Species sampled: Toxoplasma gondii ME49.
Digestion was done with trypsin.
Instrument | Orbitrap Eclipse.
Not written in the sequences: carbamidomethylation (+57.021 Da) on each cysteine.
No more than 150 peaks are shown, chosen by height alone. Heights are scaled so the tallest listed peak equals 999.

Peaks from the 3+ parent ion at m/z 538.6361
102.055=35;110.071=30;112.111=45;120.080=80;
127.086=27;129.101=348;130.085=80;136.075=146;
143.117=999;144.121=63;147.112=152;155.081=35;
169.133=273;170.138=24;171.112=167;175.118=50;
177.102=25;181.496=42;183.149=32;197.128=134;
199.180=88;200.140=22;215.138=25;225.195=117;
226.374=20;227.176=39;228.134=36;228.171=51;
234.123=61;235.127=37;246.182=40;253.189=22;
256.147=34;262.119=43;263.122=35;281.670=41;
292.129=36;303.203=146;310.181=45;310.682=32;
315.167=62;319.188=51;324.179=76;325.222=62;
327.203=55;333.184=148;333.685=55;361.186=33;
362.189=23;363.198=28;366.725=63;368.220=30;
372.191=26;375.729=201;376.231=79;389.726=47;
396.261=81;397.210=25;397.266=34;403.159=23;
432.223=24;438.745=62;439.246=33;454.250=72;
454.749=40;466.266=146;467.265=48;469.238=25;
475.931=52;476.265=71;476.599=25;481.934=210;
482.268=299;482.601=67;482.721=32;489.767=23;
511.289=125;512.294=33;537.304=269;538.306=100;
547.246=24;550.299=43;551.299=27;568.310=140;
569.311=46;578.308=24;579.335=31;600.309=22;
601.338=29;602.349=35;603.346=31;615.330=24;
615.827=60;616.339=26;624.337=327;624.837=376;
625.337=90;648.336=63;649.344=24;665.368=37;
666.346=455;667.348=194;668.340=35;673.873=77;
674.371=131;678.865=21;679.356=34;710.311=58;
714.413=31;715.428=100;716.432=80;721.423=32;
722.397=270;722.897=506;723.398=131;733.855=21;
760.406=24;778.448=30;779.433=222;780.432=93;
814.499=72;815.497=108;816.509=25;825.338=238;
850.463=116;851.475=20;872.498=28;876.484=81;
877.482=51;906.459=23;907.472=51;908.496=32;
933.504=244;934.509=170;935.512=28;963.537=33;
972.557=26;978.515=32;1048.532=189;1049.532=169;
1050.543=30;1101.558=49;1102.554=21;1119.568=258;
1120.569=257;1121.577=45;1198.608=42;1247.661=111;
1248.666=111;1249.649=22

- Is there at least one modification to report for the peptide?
  No modifications to list.

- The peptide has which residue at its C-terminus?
  Lysine (K)

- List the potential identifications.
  {"GIPVKADGPLEAYGVK": "very strong"}

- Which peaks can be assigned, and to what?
  m/z 147.112: y1 +K
m/z 246.182: y2 +V
m/z 303.203: y3 +G
m/z 466.266: y4 +Y
m/z 666.346: y6 +EA
m/z 779.433: y7 +L
m/z 876.484: y8 +P
m/z 438.745: y8^2
m/z 933.504: y9 +G
m/z 1048.532: y10 +D
m/z 1119.568: y11 +A
m/z 1247.661: y12 +K
m/z 624.337: y12^2
m/z 673.873: y13^2 +V
m/z 722.397: y14^2 +P
m/z 481.934: y14^3
m/z 171.112: b2 +GI
m/z 129.101: y1-18
m/z 130.085: y1-17
m/z 228.171: y2-18
m/z 648.336: y6-18
m/z 1101.558: y11-18
m/z 615.330: y12-18^2
m/z 615.827: y12-17^2
m/z 143.117: a2
m/z 127.086: int GP-28
m/z 155.081: int GP
m/z 169.133: int PV-28
m/z 197.128: int PV
m/z 200.140: int KA
m/z 292.129: int AYG
m/z 315.167: int KAD
m/z 325.222: int PVK
m/z 372.191: int KADG
m/z 396.261: int PVKA
m/z 397.210: int GPLE
m/z 511.289: int PVKAD
m/z 568.310: int PVKADG
m/z 102.055: imm(E)
m/z 136.075: imm(Y)
m/z 144.121: a2 iso1
m/z 170.138: int PV-28 iso1
m/z 397.266: int PVKA iso1
m/z 439.246: y8^2 iso1
m/z 467.265: y4 iso1
m/z 482.268: y14^3 iso1
m/z 482.601: y14^3 iso2
m/z 512.294: int PVKAD iso1
m/z 569.311: int PVKADG iso1
m/z 624.837: y12^2 iso1
m/z 625.337: y12^2 iso2
m/z 649.344: y6-18 iso1
m/z 667.348: y6 iso1
m/z 780.432: y7 iso1
m/z 877.482: y8 iso1
m/z 934.509: y9 iso1
m/z 935.512: y9 iso2
m/z 1049.532: y10 iso1
m/z 1050.543: y10 iso2
m/z 1102.554: y11-18 iso1
m/z 1120.569: y11 iso1
m/z 1121.577: y11 iso2
m/z 1248.666: y12 iso1